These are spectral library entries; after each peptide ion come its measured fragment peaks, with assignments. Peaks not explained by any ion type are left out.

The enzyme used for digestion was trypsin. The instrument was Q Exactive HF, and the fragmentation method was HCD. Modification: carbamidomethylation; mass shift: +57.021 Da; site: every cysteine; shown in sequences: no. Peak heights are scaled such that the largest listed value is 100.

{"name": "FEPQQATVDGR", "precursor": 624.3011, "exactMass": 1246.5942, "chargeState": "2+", "moz": [102.0554, 120.0808, 175.1184, 198.1236, 226.1180, 232.1399, 249.1219, 277.1178, 347.1648, 354.1788, 428.7197, 477.7351, 486.2495, 547.2868, 618.3177, 729.3556, 746.3720, 971.4839], "height": [8.5, 16.3, 34.2, 12.1, 53.3, 41.0, 29.2, 9.0, 14.3, 24.1, 14.1, 12.9, 100.0, 11.9, 18.6, 10.5, 40.6, 35.9], "label": ["Imm-E", "Imm-F", "y1", "internal PQ-CO", "internal PQ", "y2", "a2", "b2", "y3", "internal PQQ", "y8-H2O++", "y9-NH3++", "y9++", "y5", "y6", "y7-NH3", "y7", "y9"]}
Confidence: 0.90

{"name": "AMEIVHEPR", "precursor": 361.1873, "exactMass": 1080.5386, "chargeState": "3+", "moz": [102.0555, 104.0532, 110.0716, 175.0898, 175.1191, 203.0851, 215.1391, 233.0953, 237.1334, 243.1345, 249.0983, 261.0904, 267.1096, 269.6398, 272.1714, 319.1750, 374.1722, 375.7175, 401.2130, 431.2328, 440.2376, 505.7584, 538.2737, 637.3401, 750.4295, 879.4672], "height": [6.2, 23.6, 46.5, 57.9, 45.2, 7.3, 47.1, 11.1, 9.4, 14.7, 60.9, 31.3, 7.8, 57.3, 100.0, 25.9, 8.5, 6.9, 20.5, 23.5, 10.7, 8.0, 60.4, 43.5, 16.4, 5.6], "label": ["Imm-E", "Imm-M", "Imm-H", "a2", "y1", "b2", "internal EI-CO", "internal ME-CO", "internal VH", "internal EI", "internal HE-H2O", "internal ME", "internal HE", "y4++", "y2", "y5++", "internal MEI", "y6++", "y3", "y7-H2O++", "y7++", "y8++", "y4", "y5", "y6", "y7"]}
Confidence: 0.99

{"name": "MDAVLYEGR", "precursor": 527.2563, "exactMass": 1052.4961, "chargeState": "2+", "moz": [102.0552, 104.0528, 136.0755, 143.1176, 171.1118, 175.1188, 187.0713, 213.1597, 219.0787, 232.1404, 247.0742, 318.1110, 361.1837, 524.2446, 637.3273, 736.3971, 807.4343, 922.4588], "height": [12.6, 55.5, 68.4, 26.7, 10.8, 29.5, 13.2, 8.8, 21.7, 22.1, 100.0, 89.4, 8.3, 61.4, 99.4, 29.3, 48.5, 38.1], "label": ["Imm-E", "Imm-M", "Imm-Y", "internal AV-CO", "internal AV", "y1", "internal DA", "internal VL", "a2", "y2", "b2", "b3", "y3", "y4", "y5", "y6", "y7", "y8"]}
Confidence: 0.99

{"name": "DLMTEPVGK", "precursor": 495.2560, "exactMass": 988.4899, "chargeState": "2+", "moz": [102.0553, 104.0532, 129.1023, 130.0864, 147.1127, 169.1335, 186.1234, 197.1283, 201.1232, 204.1344, 205.1008, 215.0839, 229.1182, 231.0973, 233.0948, 254.1494, 303.2022, 328.1506, 372.1907, 381.1982, 382.2434, 400.2546, 511.2861, 529.2972, 630.3452, 743.3738, 761.3869], "height": [2.4, 14.6, 7.5, 1.1, 3.0, 6.3, 3.4, 2.7, 100.0, 14.9, 2.1, 2.2, 24.6, 3.4, 2.6, 2.2, 1.1, 2.3, 2.5, 3.1, 3.8, 39.2, 5.7, 6.1, 22.7, 4.4, 35.3], "label": ["Imm-E", "Imm-M", "y1-H2O", "y1-NH3", "y1", "internal PV-CO", "y2-H2O", "internal PV", "a2", "y2", "internal MT-CO", "internal MT-H2O", "b2", "internal TE", "internal MT", "internal PVG", "y3", "internal TEP", "y7-H2O++", "y7++", "y4-H2O", "y4", "y5-H2O", "y5", "y6", "y7-H2O", "y7"]}
Confidence: 0.90

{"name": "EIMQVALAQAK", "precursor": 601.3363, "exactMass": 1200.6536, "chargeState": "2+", "moz": [101.0715, 102.0555, 104.0532, 129.1023, 130.0865, 147.1128, 185.1288, 200.1030, 200.1396, 201.1235, 215.1390, 218.1508, 225.1232, 228.1341, 243.1335, 260.1062, 284.1964, 299.1732, 313.1884, 328.2000, 329.1836, 346.2092, 356.1619, 373.1895, 384.2258, 417.2447, 484.2216, 502.2364, 530.3288, 583.2904, 700.4344, 811.4643, 828.4986, 959.5269], "height": [14.2, 9.0, 49.2, 17.7, 10.3, 18.9, 9.8, 4.9, 8.3, 4.3, 100.0, 16.1, 10.6, 3.9, 40.1, 45.4, 3.8, 3.4, 3.8, 3.8, 12.5, 12.4, 16.4, 9.3, 3.6, 31.2, 8.5, 3.2, 23.3, 4.1, 49.2, 15.4, 19.5, 25.5], "label": ["Imm-Q", "a1", "Imm-M", "y1-H2O", "y1-NH3", "y1", "internal AL", "internal AQ", "y2-H2O", "y2-NH3", "a2", "y2", "b2-H2O", "internal QV", "b2", "internal MQ", "internal VAL", "internal QVA", "internal LAQ", "y3-H2O", "y3-NH3", "y3", "b3-H2O", "internal IMQ", "internal ALAQ", "y4", "b4-H2O", "b4", "y5", "b5-H2O", "y7", "y8-NH3", "y8", "y9"]}
Confidence: 0.99

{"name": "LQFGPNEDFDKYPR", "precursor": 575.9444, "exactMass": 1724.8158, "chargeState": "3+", "moz": [101.0713, 120.0806, 136.0754, 175.1182, 225.1214, 242.1503, 272.1706, 435.2341, 563.3260, 640.7943, 669.3044, 742.8430, 743.3483, 940.4491], "height": [27.3, 91.4, 96.2, 30.6, 24.6, 100.0, 57.6, 17.7, 52.0, 80.4, 66.0, 24.4, 24.4, 25.5], "label": ["Imm-Q", "Imm-F", "Imm-Y", "y1", "b2-NH3", "b2", "y2", "y3", "y4", "y10++", "y11++", "y12++", "y12++ M+1", "y7"]}
Confidence: 0.99